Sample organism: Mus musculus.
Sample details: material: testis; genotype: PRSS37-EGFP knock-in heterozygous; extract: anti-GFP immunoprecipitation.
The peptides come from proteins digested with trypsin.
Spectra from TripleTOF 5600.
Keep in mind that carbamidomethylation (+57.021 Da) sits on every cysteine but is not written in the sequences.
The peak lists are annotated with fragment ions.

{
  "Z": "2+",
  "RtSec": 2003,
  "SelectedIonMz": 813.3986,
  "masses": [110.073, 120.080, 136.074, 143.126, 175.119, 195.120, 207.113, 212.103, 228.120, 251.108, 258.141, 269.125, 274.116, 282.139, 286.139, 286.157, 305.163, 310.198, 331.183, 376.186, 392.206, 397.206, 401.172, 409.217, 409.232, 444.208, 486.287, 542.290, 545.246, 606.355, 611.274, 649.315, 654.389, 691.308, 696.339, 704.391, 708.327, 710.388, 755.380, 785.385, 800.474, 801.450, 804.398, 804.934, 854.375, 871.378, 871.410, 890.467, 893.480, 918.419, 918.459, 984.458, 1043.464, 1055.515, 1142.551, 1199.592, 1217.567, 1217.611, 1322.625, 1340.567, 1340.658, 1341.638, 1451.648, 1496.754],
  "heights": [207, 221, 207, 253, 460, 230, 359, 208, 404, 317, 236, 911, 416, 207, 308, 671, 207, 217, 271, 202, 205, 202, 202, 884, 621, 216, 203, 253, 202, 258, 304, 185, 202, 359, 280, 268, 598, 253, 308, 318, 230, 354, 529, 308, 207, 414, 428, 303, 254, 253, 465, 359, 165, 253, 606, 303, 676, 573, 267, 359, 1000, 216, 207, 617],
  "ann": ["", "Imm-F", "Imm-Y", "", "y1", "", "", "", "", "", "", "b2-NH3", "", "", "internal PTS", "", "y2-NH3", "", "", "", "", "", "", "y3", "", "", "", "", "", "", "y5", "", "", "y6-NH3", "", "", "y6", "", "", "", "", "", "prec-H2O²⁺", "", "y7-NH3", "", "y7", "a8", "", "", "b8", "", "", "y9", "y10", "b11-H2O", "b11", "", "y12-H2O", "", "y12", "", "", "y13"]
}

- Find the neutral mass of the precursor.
  By the relation M = (m/z − 1.00728) × 2, M is 1624.783 Da.

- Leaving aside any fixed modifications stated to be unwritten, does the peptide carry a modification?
  No modification to report.

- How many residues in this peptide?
  It has 14 residues.

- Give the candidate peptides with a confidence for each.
  ERPTSAIYPSDSFR
Estimated confidence: confident, 99%

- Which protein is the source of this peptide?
  Rho guanine nucleotide exchange factor 2 (Arhgef2, Q60875), residues 118 to 131.